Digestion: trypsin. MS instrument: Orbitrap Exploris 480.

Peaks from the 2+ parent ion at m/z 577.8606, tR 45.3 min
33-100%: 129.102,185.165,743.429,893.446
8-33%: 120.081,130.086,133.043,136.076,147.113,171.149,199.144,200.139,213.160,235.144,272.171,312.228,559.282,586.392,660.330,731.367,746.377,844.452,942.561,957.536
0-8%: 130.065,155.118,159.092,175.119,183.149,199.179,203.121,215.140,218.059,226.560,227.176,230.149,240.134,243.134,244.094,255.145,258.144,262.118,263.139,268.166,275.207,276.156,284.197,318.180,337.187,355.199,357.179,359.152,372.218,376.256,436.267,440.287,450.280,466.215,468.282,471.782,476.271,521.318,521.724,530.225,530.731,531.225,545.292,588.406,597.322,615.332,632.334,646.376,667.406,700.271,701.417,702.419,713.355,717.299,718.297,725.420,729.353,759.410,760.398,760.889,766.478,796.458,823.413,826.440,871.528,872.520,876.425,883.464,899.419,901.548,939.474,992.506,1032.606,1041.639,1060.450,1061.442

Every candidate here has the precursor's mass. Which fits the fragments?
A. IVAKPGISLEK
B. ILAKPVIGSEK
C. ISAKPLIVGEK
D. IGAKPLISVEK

Candidate A. b and y ions matched: 16 for A, 6 for B, 5 for C and 5 for D.

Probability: 99%
Labelled peaks:
147.113: y1 +K
276.156: y2 +E
476.271: y4 +SL
646.376: y6 +GI
743.429: y7 +P
372.218: y7^2+
871.528: y8 +K
436.267: y8^2+
942.561: y9 +A
471.782: y9^2+
1041.639: y10 +V
521.318: y10^2+
213.160: b2 +IV
284.197: b3 +A
766.478: b8
440.287: b9^2+ +L
129.102: y1-18
130.086: y1-17
258.144: y2-18
725.420: y7-18
185.165: a2
268.166: int(PGI)
355.199: int(PGIS)
468.282: int(PGISL)
597.322: int(PGISLE)